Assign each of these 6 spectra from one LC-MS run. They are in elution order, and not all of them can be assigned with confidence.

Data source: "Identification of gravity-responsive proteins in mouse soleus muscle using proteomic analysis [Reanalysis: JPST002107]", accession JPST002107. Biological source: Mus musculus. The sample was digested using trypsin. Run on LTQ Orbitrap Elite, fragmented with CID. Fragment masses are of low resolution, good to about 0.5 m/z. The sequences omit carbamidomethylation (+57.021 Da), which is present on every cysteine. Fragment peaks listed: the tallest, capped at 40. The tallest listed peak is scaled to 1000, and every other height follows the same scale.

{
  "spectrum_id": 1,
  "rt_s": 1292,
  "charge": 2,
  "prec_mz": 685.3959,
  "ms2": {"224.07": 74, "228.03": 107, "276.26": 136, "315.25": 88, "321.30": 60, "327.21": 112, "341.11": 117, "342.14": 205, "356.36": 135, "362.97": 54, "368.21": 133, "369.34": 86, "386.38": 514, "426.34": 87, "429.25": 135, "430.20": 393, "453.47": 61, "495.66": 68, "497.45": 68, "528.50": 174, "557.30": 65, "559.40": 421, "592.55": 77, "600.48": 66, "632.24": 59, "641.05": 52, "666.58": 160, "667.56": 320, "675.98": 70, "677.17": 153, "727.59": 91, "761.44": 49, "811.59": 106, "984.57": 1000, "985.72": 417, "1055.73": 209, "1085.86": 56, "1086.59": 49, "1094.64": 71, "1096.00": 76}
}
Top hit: SVKAPTVKPGETR (confidence 98%)
Calculated mass: 1368.7725 Da | Matched intensity: 52% | Source protein: Titin (Ttn, A2ASS6) | Precursor neutral mass: 1368.777 Da
Peak annotations: 276.26 y2, 315.25 b3, 368.21 b4-H2O, 386.38 b4, 528.50 y10^2+, 559.40 y5, 592.55 y11^2+, 811.59 b8, 984.57 y9, 985.72 y9 isotope, 1055.73 y10, 1094.64 b11

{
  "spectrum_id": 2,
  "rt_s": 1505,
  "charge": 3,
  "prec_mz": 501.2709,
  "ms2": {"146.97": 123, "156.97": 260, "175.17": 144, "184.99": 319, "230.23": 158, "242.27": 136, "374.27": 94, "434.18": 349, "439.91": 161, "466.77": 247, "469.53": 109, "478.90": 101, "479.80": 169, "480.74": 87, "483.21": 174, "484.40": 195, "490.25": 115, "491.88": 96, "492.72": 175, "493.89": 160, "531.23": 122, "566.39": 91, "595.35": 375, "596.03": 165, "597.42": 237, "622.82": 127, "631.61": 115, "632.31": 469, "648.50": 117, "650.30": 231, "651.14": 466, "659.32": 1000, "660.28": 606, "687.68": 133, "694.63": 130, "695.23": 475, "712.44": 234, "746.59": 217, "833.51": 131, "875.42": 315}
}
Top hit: not identified
Precursor neutral mass: 1500.791 Da

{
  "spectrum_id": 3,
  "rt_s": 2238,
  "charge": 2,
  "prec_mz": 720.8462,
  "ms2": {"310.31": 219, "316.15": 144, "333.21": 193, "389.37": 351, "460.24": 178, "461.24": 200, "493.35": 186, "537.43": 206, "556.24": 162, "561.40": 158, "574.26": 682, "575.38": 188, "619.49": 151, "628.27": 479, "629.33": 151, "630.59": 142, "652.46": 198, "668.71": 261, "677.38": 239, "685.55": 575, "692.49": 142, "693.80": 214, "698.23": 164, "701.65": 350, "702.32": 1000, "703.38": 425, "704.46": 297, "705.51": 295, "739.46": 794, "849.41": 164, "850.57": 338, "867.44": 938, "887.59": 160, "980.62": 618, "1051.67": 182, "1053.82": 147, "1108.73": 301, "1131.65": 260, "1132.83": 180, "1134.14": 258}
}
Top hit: NAM[Oxidation]QIQSDNLYK (confidence 99%)
Calculated mass: 1439.6715 Da | Matched intensity: 57% | Source protein: Nebulin (Neb, A0A571BF58) | Precursor neutral mass: 1439.678 Da
Peak annotations: 310.31 y2, 316.15 b3-NH3, 333.21 b3, 461.24 b4, 537.43 y4, 574.26 b5, 575.38 b5 isotope, 628.27 y10^2+, 652.46 y5, 702.32 b6, 703.38 b6 isotope, 739.46 y6, 867.44 y7, 980.62 y8, 1108.73 y9, 1131.65 b10, 1132.83 b10 isotope

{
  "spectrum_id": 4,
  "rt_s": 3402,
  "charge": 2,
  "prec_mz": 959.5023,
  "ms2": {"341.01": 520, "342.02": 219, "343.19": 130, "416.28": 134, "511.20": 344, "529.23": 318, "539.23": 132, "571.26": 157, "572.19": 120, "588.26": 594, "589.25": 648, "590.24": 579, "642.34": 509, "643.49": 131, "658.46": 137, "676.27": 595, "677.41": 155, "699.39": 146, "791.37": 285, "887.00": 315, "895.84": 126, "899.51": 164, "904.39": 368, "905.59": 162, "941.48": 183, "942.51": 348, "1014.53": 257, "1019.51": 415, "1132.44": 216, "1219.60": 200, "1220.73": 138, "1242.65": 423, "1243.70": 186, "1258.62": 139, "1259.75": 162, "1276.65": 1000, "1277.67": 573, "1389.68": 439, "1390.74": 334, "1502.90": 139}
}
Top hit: ASEKLLGSIDIDHTQYK (confidence 99%)
Calculated mass: 1916.9844 Da | Matched intensity: 65% | Precursor neutral mass: 1916.990 Da
Peak annotations: 416.28 b4, 511.20 b5-H2O, 529.23 b5, 539.23 y4, 642.34 b6, 643.49 b6 isotope, 676.27 y5, 677.41 y5 isotope, 699.39 b7, 791.37 y6, 899.51 b9, 904.39 y7, 905.59 y7 isotope, 1014.53 b10, 1019.51 y8, 1132.44 y9, 1219.60 y10, 1220.73 y10 isotope, 1242.65 b12, 1243.70 b12 isotope, 1258.62 y11-H2O, 1276.65 y11, 1277.67 y11 isotope, 1389.68 y12, 1390.74 y12 isotope, 1502.90 y13

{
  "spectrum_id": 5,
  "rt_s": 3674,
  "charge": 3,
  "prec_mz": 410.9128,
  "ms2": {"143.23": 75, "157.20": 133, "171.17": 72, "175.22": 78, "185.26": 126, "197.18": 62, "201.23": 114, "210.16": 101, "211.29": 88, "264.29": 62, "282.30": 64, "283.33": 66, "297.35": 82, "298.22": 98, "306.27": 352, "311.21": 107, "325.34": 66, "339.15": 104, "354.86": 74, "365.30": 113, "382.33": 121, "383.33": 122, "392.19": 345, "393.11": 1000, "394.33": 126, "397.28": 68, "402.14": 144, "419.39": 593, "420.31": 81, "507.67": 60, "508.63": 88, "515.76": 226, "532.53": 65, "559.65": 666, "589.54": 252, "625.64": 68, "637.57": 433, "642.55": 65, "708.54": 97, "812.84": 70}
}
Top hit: ISDKVVGILMR (confidence 99%)
Calculated mass: 1229.7166 Da | Matched intensity: 42% | Source protein: Actin-binding Rho-activating protein (Abra, Q8BUZ1) | Precursor neutral mass: 1229.717 Da
Peak annotations: 157.20 y1-H2O, 175.22 y1, 201.23 b2, 210.16 y3^2+, 298.22 b3-H2O, 306.27 y2, 419.39 y3, 420.31 y3 isotope, 515.76 y9^2+, 532.53 y4, 559.65 y10^2+, 589.54 y5, 642.55 b6

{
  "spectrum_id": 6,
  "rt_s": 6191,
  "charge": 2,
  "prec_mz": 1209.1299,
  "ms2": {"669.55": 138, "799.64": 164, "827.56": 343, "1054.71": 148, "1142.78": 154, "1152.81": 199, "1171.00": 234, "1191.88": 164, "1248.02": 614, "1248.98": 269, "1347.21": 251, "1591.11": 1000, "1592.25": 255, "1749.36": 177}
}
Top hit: EAIFHAGTPFVPESFSGLELLR (confidence 60%)
Precursor neutral mass: 2416.245 Da
Peak annotations: 669.55 b6, 799.64 a8, 827.56 b8, 1054.71 b10-NH3, 1142.78 a11, 1152.81 b11-H2O, 1171.00 b11, 1248.02 y11, 1248.98 y11 isotope, 1347.21 y12, 1591.11 y14, 1592.25 y14 isotope, 1749.36 y16